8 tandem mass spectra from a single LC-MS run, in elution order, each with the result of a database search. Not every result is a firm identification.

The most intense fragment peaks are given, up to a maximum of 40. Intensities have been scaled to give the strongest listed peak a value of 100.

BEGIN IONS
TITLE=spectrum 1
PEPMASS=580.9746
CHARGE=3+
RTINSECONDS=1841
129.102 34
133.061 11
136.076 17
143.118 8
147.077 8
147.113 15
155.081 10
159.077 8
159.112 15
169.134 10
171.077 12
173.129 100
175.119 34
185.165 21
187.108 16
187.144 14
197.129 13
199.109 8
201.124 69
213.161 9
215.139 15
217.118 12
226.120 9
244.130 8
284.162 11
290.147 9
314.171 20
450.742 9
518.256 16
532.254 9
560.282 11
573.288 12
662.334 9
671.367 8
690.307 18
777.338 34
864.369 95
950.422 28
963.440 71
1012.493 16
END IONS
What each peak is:
m/z 175.119: y1
m/z 1012.493: y11
m/z 215.139: b2
m/z 187.144: a2
m/z 197.129: b2-18
m/z 284.162: b3-18
m/z 662.334: y14-17(2+)
Best candidate: LTSVQTVSGSGANHVGAR (60%); else something else (40%)

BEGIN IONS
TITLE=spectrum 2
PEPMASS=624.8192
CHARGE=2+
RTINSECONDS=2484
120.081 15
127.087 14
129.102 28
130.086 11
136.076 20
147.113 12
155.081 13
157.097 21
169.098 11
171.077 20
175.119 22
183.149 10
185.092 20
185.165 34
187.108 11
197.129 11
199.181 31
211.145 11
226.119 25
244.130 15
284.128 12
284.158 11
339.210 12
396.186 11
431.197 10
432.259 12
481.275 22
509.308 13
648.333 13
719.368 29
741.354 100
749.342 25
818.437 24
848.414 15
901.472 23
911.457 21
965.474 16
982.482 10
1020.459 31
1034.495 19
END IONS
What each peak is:
m/z 719.368: y7
m/z 818.437: y8
m/z 901.472: y9-64
m/z 175.119: y1
m/z 157.097: a2
m/z 185.092: b2
m/z 965.474: y9
m/z 648.333: y6
m/z 432.259: y4
m/z 284.158: b3
m/z 431.197: b4
Best candidate: SPVM(+15.99)VATDVASR (99%)
Modifications: oxidation on M4 | Chemical formula: C51H89N15O19S | Mass error: +4.7 ppm | Order not fixed by the main ion series: S1-P2, T7-D8, V9-S11

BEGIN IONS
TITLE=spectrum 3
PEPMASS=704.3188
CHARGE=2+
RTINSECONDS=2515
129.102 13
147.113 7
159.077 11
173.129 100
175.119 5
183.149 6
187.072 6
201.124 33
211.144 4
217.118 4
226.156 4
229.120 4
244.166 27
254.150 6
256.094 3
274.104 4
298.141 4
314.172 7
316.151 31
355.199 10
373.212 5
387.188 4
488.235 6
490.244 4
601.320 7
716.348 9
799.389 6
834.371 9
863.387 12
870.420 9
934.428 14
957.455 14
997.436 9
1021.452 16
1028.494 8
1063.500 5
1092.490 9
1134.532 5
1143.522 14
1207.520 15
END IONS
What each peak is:
m/z 173.129: a2
m/z 201.124: b2
m/z 316.151: b3
m/z 244.166: y2
m/z 1021.452: y9
m/z 1207.520: y11
m/z 934.428: y8
m/z 957.455: y9-64
m/z 1143.522: y11-64
m/z 129.102: y1-18
m/z 863.387: y7
m/z 159.077: internal-AS
m/z 355.199: y3-18
m/z 870.420: y8-64
m/z 716.348: y6
m/z 1092.490: y10
m/z 1028.494: y10-64
m/z 601.320: y5
m/z 147.113: y1
m/z 488.235: y4
m/z 799.389: y7-64
m/z 187.072: internal-DA
m/z 373.212: y3
m/z 229.120: internal-LD
m/z 298.141: b3-18
m/z 226.156: y2-18
m/z 274.104: internal-DAS
m/z 387.188: b4
m/z 256.094: internal-DAS-18
Best candidate: SLDASAM(+15.99)DLDEPK (99%)
Modifications: oxidation on M7 | Chemical formula: C57H94N14O25S | Mass error: -0.3 ppm | Order not fixed by the main ion series: S1-L2

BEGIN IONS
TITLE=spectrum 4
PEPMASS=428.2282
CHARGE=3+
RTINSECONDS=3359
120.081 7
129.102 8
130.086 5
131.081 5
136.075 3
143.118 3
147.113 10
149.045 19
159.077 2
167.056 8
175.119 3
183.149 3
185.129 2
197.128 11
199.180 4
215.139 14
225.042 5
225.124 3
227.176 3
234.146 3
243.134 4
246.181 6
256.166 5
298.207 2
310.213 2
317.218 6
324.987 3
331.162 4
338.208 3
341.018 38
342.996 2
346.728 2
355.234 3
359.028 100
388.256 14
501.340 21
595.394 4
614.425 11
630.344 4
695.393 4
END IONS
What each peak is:
m/z 147.113: y1
m/z 129.102: y1-18
m/z 120.081: F immonium
m/z 130.086: y1-17
m/z 630.344: y6
m/z 234.146: y2
Best candidate: KFEFTPEGISK (70%); else something else (30%)

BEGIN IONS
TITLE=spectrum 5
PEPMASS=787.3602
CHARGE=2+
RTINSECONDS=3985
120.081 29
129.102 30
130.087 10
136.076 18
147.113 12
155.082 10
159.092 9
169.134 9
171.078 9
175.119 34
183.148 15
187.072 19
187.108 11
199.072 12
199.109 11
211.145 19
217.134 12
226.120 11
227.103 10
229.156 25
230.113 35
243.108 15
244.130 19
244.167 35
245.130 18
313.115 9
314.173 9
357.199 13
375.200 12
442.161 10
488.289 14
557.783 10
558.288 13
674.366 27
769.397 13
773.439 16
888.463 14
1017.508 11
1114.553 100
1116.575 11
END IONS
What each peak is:
m/z 1114.553: y9
m/z 175.119: y1
m/z 674.366: y5
m/z 187.072: b2
m/z 773.439: y6
m/z 488.289: y4
m/z 888.463: y7
m/z 558.288: y9(2+) isotope
m/z 375.200: y3
m/z 1017.508: y8
m/z 557.783: y9(2+)
m/z 442.161: b5-18
m/z 313.115: b4-18
m/z 159.092: W immonium
m/z 314.173: internal-LAE
Best candidate: ADGSEPEDVWLAER (99%)
Modifications: none | Chemical formula: C67H100N18O26 | Mass error: +0.1 ppm | Order not fixed by the main ion series: A1-D2, G3-E5, A12-E13

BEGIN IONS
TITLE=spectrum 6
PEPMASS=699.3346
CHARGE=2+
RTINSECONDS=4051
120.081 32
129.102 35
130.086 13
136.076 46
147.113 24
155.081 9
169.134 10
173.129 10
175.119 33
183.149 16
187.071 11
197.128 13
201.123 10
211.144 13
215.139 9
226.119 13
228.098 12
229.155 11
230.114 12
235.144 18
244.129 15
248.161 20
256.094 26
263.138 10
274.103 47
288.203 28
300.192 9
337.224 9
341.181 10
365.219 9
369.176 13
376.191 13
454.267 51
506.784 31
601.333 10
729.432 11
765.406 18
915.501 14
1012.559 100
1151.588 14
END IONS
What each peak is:
m/z 136.076: Y immonium
m/z 129.102: y1-18
m/z 147.113: y1
m/z 369.176: b4-18
m/z 130.086: y1-17
m/z 187.071: b2
Best candidate: EGLSTEDYVAWK (50%); else EGSLTEDYVAWK (5%); else something else (45%)

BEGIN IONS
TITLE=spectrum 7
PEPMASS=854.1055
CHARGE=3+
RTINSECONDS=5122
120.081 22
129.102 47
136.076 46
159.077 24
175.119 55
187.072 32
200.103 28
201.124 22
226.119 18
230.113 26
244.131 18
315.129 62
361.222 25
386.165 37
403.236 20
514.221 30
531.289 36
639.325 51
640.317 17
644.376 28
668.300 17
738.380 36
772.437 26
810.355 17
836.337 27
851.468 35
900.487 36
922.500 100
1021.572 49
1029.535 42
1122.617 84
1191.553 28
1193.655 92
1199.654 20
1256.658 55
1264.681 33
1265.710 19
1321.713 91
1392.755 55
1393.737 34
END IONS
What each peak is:
m/z 175.119: y1
m/z 1256.658: y11
m/z 136.076: Y immonium
m/z 1029.535: y8
m/z 386.165: internal-EQQ
m/z 531.289: y4
m/z 900.487: y7
m/z 738.380: b7-17
m/z 1191.553: b11
m/z 644.376: y5
m/z 772.437: y6
m/z 201.124: a2
m/z 1199.654: y10
m/z 403.236: y3
Best candidate: LDKAPTESYADIGGLEQQIQEVR (90%)
Modifications: none | Chemical formula: C110H178N30O40 | Mass error: +5.1 ppm | Order not fixed by the main ion series: L1-D11, G14-L15, E21-V22

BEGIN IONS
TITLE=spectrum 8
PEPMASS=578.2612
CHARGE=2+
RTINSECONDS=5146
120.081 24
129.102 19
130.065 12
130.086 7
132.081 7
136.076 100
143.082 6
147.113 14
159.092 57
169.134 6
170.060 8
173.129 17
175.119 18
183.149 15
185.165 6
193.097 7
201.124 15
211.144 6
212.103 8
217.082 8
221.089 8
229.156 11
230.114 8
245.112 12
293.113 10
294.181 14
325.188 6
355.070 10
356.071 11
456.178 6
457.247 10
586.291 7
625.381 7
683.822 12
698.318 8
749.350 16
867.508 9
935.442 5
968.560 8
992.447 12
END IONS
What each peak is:
m/z 136.076: Y immonium
m/z 159.092: W immonium
m/z 120.081: F immonium
m/z 129.102: y1-18
m/z 749.350: y5
m/z 147.113: y1
m/z 294.181: y2
m/z 992.447: y7
m/z 293.113: internal-YE
m/z 457.247: y3
m/z 221.089: b2
m/z 130.086: y1-17
m/z 586.291: y4
m/z 193.097: a2
m/z 456.178: internal-YEY
m/z 935.442: y6
Best candidate: YGWYEYFK (99%)
Modifications: none | Chemical formula: C60H70N10O14 | Mass error: +0.5 ppm | Order not fixed by the main ion series: none

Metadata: This sample is of Sporothrix sp. origin. Extracellular vesicles were isolated from two sporotrichosis agents, Sporothrix brasiliensis and Sporothrix schenckii, grown on solid medium, and their protein cargo was characterised by label-free proteomics to find shared and species-specific components. Three biological replicates per species were run, mostly in technical duplicate. EVs lyophilized, bead-lysed in 8 M urea, reduced (DTT), alkylated (iodoacetamide), trypsin-digested, stage-tip desalted; nanoLC C18 90-min gradient on Orbitrap Exploris 480, DDA with HCD. Peptides were generated by digestion with trypsin. Mass spectrometer: Orbitrap Exploris 480. Fragmentation method: HCD.